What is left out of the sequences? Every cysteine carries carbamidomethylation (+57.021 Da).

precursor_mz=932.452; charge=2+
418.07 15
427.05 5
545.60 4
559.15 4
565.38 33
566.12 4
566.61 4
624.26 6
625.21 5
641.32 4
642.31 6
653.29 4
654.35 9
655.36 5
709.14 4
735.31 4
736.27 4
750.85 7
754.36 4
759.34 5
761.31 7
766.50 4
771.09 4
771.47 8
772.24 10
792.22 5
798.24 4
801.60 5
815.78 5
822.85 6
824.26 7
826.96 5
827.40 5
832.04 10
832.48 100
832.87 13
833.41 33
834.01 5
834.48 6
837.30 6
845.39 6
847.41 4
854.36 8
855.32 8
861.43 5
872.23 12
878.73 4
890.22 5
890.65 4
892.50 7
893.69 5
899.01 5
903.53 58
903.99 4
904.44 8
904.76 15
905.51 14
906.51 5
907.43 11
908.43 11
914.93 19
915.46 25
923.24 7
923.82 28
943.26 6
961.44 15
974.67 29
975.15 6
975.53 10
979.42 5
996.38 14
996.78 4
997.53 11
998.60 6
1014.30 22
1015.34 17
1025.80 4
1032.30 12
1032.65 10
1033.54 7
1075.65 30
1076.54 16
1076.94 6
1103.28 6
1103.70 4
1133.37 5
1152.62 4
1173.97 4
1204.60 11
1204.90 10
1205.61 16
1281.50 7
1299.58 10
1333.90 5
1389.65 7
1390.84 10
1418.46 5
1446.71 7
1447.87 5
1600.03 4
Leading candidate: ESSGNGQETAAPAVFGLTK
Match confidence: 99%
Other possibilities: none
PTMs: none | Molecular formula: C79H126N22O30 | Monoisotopic mass: 1862.9010 Da | Bond coverage: 9 of 18 | Source protein: UBX domain-containing protein (AB1Y20_019405, A0AB34JU11) | Measured neutral mass: 1862.889 Da
What each peak is: y8 (832.48), y9 (903.53), y5 (565.38), y11 (1075.65), y10 (974.67), parent-H2O²⁺ (923.82), b11-H2O (1014.30), b11-H2O iso1 (1015.34), y11 iso1 (1076.54), b10 (961.44), y4 (418.07), b11 (1032.30), b9-H2O (872.23), y12 (1204.60), b14 (1299.58), b8-NH3 (772.24), b8-H2O (771.47), b15 (1446.71), a8 (761.31), b14-H2O (1281.50), y14 (1389.65), b7-H2O (642.31), b9 (890.22), b15 iso1 (1447.87), y7 (735.31)

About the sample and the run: organism=Prymnesium parvum. Experimental condition: strain: 12B1; material: lyophilized cell pellet; extract: tryptic peptides (urea/SDS lysate). The proteins underwent trypsin digestion. Peptides were fragmented with CID and the spectra were recorded on Orbitrap Fusion. Expect fragment mass errors of up to 0.5 m/z.